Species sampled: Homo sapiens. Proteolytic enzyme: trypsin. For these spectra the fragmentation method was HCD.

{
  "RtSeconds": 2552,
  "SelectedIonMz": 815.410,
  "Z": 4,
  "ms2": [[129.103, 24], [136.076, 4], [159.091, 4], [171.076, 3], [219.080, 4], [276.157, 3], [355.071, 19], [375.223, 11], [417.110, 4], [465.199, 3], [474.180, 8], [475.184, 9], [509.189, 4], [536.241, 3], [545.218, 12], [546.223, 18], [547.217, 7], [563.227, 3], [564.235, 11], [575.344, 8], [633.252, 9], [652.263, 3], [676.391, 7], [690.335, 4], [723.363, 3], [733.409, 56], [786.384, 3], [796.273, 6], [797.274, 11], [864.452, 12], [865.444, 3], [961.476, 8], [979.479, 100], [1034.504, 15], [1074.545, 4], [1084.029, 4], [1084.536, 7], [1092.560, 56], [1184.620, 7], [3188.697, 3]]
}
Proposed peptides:
  KYVAVNLATSHPHYDEAGNVLN(deam)MGTSIVEK | 0.90
Chemical formula: C143H224N38O47S; Calculated monoisotopic mass: 3257.6027 Da; Explained intensity: 66%; Precursor neutral mass: 3257.611 Da; Order not fixed by the main ion series: K1-N19, S26-I27, E29-K30
Fragment ions: 129.103 = y1-H2O | 136.076 = Imm-Y | 276.157 = y2 | 375.223 = y3 | 575.344 = y5 | 676.391 = y6 | 733.409 = y7 | 864.452 = y8 | 961.476 = y9-H2O | 979.479 = y9 | 1034.504 = b19^2 | 1074.545 = y10-H2O | 1084.029 = b20^2 | 1084.536 = b20^2 isotope | 1092.560 = y10